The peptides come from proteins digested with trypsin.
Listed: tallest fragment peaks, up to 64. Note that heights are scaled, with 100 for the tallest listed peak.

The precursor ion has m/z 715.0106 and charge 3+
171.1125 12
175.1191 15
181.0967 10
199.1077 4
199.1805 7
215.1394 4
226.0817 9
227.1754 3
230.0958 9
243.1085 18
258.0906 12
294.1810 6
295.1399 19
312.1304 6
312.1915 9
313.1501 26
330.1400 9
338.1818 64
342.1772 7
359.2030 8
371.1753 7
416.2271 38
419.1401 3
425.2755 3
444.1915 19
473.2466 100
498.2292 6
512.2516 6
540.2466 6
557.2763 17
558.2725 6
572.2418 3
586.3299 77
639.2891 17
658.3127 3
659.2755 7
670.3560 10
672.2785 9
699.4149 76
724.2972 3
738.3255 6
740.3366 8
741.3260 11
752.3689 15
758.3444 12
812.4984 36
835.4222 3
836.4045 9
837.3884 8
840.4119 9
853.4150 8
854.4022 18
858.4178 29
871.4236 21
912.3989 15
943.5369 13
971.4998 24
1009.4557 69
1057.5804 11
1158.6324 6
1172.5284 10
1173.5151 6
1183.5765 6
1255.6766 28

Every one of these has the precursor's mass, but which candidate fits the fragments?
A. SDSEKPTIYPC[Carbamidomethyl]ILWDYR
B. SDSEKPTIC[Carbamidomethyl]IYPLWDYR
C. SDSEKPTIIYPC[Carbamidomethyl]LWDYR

Answer: C, SDSEKPTIIYPC[Carbamidomethyl]LWDYR. Counting the matched b and y ions gives 6 for A, 6 for B and 10 for C.

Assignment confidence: 0.99
What each peak is: 175.1191 [y_1], 294.1810 [internal PTI-H2O], 312.1915 [internal PTI], 338.1818 [y_2], 371.1753 [internal PC[Carbamidomethyl]L], 419.1401 [b_4], 425.2755 [internal PTII], 639.2891 [y_4], 672.2785 [internal PC[Carbamidomethyl]LWD], 752.3689 [y_5], 837.3884 [b_14-NH3(2+)], 840.4119 [b_8-H2O], 858.4178 [b_8], 912.3989 [y_6], 971.4998 [b_9], 1009.4557 [y_7], 1172.5284 [y_8], 1173.5151 [y_8 M+1]